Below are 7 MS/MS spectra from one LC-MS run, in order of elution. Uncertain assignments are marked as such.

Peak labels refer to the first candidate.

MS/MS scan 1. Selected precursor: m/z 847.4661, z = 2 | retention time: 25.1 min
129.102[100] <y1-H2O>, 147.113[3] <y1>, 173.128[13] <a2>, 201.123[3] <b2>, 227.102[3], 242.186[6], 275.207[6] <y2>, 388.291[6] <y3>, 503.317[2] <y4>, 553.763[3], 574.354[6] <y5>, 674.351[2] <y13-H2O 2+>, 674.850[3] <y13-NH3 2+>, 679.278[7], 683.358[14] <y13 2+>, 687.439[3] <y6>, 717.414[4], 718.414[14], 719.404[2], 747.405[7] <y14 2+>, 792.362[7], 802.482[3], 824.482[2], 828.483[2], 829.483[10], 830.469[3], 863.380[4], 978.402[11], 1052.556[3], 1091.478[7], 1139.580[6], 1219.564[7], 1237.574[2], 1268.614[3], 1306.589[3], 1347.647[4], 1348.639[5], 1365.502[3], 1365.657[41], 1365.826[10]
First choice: SLKPESGGNHIADLKK - 99%
Formula: C73H124N22O24
Calculated monoisotopic mass: 1692.9159 Da
Protein's organism: Homo sapiens
Order not shown by the fragments: S1-L2, P4-H10

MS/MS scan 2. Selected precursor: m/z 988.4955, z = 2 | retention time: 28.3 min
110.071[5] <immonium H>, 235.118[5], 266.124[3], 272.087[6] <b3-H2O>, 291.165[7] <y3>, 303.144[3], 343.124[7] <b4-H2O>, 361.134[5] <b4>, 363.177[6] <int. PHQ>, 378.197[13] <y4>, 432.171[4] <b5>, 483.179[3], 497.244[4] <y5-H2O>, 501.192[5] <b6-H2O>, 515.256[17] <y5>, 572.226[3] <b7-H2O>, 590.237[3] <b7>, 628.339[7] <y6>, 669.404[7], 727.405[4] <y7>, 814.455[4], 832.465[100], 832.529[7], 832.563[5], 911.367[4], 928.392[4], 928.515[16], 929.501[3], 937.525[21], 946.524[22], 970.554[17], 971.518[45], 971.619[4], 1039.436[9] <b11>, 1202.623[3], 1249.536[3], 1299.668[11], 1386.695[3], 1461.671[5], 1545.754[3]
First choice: DSSAASASPHQPIVIHSSGK - 99%
Formula: C83H134N26O30
Calculated monoisotopic mass: 1974.9759 Da
Protein's organism: Homo sapiens
Order not shown by the fragments: D1-A4, S6-A7, S8-Q11, P12-I13, S18-K20

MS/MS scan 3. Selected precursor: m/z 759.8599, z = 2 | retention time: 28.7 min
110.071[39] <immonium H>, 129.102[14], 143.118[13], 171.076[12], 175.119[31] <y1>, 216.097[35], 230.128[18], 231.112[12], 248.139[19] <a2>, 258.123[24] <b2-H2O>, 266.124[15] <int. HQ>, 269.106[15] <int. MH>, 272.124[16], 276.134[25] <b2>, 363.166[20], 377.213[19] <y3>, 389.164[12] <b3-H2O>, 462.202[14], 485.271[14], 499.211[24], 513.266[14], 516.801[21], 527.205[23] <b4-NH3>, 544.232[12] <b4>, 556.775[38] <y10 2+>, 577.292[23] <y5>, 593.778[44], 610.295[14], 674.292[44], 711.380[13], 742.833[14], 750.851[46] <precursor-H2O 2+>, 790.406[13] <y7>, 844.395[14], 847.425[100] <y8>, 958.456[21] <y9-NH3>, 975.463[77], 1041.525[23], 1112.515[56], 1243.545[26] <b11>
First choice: QFMHQGNVAETTR - 99%
Formula: C63H99N21O21S
Calculated monoisotopic mass: 1517.7045 Da
Protein's organism: Homo sapiens
Order not shown by the fragments: Q1-F2, N7-V8, A9-E10

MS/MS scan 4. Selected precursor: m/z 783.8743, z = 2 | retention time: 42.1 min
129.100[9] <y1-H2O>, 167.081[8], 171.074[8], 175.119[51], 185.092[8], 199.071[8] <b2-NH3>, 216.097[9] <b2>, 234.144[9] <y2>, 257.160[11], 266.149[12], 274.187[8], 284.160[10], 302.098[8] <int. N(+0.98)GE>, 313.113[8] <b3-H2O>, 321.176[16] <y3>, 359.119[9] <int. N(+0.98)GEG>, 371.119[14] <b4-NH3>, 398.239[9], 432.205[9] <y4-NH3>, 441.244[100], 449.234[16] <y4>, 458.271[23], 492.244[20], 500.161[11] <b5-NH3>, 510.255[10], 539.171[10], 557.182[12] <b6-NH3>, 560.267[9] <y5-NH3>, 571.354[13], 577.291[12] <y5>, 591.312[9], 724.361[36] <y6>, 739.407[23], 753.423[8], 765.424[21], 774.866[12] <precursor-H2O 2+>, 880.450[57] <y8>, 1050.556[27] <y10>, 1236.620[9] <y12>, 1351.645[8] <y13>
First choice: QSN(+0.98)GEGIGVFQQSSK - 99%
Formula: C65H103N19O26
Calculated monoisotopic mass: 1565.7322 Da
Protein's organism: Homo sapiens
Order not shown by the fragments: Q1-S2, G4-E5, G6-I7, G8-V9, S14-K15

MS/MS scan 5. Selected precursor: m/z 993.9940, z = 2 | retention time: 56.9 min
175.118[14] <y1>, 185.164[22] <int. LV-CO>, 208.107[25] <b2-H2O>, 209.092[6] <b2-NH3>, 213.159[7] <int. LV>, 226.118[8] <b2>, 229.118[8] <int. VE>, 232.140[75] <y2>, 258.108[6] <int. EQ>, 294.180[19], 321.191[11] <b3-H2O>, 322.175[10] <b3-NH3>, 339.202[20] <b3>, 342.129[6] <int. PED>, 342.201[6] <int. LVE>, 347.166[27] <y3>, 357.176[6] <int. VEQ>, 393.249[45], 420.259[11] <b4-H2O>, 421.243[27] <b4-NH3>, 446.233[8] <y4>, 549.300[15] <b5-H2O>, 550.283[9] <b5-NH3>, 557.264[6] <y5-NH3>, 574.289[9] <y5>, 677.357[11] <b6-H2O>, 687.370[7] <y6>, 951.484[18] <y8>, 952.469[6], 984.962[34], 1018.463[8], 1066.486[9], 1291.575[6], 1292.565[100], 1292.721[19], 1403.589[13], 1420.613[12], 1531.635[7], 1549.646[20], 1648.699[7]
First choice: QPLVEQPEDYTLQVN(+0.98)GR - 99%
Formula: C86H135N23O31
Calculated monoisotopic mass: 1985.9694 Da
Protein's organism: Homo sapiens
Order not shown by the fragments: Q1-P2, V4-D9, Y10-T11

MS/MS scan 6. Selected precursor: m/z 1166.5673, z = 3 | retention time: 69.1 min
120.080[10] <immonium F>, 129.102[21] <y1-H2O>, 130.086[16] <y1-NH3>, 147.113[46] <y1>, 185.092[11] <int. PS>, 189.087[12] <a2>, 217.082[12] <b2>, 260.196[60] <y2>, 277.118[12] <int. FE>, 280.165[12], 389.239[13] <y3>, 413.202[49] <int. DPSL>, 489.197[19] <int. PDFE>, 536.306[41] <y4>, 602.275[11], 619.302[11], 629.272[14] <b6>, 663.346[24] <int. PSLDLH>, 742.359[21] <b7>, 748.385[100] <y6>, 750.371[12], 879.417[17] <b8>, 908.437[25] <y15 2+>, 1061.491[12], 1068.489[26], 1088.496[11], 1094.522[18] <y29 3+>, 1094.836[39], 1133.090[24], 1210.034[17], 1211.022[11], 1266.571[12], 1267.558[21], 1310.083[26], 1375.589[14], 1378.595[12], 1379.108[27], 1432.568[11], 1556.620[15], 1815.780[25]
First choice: TDPSLDLHSLSSAETQPAQEELREDPDFEIK - 90%
Formula: C149H233N39O58
Calculated monoisotopic mass: 3496.6482 Da
Protein's organism: Homo sapiens
Order not shown by the fragments: T1-D2, P3-D6, S9-Q16, P17-D25, P26-D27

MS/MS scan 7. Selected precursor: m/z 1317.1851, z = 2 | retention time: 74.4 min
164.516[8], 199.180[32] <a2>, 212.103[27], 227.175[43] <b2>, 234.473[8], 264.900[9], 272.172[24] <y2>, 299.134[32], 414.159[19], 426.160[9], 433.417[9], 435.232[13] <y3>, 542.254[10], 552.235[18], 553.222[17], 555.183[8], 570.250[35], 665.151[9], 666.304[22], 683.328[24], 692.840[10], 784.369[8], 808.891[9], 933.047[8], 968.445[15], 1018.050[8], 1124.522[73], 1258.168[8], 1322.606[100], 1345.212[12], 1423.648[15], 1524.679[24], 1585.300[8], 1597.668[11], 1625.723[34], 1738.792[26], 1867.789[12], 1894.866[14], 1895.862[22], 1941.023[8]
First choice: LIVPNSN(+0.98)GVITTTPTPPGQYFYPR - 45%; or LIVPN(+0.98)SNGVITTTPTPPGQYFYPR - 10%; or LIVPNSNGVITTTPTPPGQ(+0.98)YFYPR - 5%

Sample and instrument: Species sampled: Homo sapiens. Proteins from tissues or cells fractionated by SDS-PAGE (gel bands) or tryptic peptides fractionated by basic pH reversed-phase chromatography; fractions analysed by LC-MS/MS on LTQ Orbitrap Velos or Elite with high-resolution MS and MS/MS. Sample conditions: clinical group: histologically normal; time: adult; material: CD8+ T cells; extract: basic reversed-phase peptide fractionation; method: basic reversed-phase fractionation, LTQ Orbitrap Elite; fraction: 02. Proteins were digested with trypsin. MS2 fragmentation method: HCD.